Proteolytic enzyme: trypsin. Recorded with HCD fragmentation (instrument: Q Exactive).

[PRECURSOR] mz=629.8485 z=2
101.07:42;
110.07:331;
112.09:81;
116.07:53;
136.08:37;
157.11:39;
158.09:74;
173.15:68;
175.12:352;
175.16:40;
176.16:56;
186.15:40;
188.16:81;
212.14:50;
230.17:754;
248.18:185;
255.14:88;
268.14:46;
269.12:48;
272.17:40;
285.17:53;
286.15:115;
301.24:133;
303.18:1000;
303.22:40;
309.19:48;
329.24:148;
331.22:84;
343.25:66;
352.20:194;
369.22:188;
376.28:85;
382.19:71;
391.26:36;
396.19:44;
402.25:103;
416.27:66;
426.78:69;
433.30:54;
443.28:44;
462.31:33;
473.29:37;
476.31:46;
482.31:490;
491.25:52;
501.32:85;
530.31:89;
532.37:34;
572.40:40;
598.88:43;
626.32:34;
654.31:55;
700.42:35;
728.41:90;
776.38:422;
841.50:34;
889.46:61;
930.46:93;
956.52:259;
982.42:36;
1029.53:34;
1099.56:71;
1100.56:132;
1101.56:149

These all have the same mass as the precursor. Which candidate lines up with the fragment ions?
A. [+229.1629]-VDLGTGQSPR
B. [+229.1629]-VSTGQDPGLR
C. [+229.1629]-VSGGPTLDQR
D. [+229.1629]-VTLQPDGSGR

Candidate C, [+229.1629]-VSGGPTLDQR. Totals of matched b and y ions: 4 for A, 4 for B, 10 for C and 3 for D.

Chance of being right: 99%
Peak annotations:
| m/z | ion |
|---|---|
| 175.12 | y1 |
| 303.18 | y2 |
| 930.46 | y9 |
| 329.24 | b1 |
| 416.27 | b2 |
| 473.29 | b3 |
| 530.31 | b4 |
| 728.41 | b6 |
| 841.50 | b7 |
| 956.52 | b8 |
| 157.11 | y1-H2O |
| 158.09 | y1-NH3 |
| 285.17 | y2-H2O |
| 286.15 | y2-NH3 |
| 301.24 | a1 |
| 700.42 | a6 |
| 101.07 | immonium Q |
| 112.09 | immonium R-NH3 |
| 230.17 | intact tag |